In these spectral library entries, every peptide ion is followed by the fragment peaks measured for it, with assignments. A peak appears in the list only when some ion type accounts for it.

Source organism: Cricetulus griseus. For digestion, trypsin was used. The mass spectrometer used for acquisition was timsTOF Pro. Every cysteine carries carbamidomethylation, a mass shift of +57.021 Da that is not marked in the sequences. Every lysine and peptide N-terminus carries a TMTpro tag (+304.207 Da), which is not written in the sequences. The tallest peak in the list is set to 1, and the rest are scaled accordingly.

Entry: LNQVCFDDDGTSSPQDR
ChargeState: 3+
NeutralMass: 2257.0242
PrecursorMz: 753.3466
peak_mz: [120.082,175.120,305.212,418.299,423.133,472.709,515.254,532.340,602.288,632.403,660.398,689.317,759.468,790.372,829.374,847.386,919.492,944.406,962.423,1181.618,1192.471,1339.542]
abundance: [0.970,0.362,0.113,0.156,0.085,0.056,0.361,0.389,0.197,0.070,0.923,0.609,1.000,0.317,0.107,0.782,0.081,0.119,0.313,0.134,0.201,0.062]
assignment: ["immonium F","y1","intact tag","b1","int. CFD","y9-H2O^2","y4","b2","y5","a3","b3","y6","b4","y7","y8-H2O","y8","b5","y9-H2O","y9","b7","y11","y12"]
Reliability: 0.99

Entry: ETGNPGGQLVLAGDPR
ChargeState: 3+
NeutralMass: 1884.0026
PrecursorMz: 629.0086
peak_mz: [101.072,155.082,158.093,175.120,255.148,272.171,340.163,406.263,434.256,453.245,515.255,535.308,564.327,574.312,592.324,678.374,689.341,706.367,727.409,840.497,917.467,1025.571,1045.521,1082.589]
abundance: [0.080,0.377,0.292,0.848,0.093,0.484,0.083,0.033,0.125,0.026,0.097,0.127,0.032,0.038,0.270,0.275,0.079,1.000,0.241,0.126,0.169,0.040,0.069,0.027]
assignment: ["immonium Q","int. PG","y1-NH3","y1","y2-NH3","y2","int. PGGQ","a1","b1","int. PGGQL","y5","b2","a3","b3-H2O","b3","a4","b4-NH3","b4","y7","y8","b7","y10","b8","y11"]
Reliability: 0.99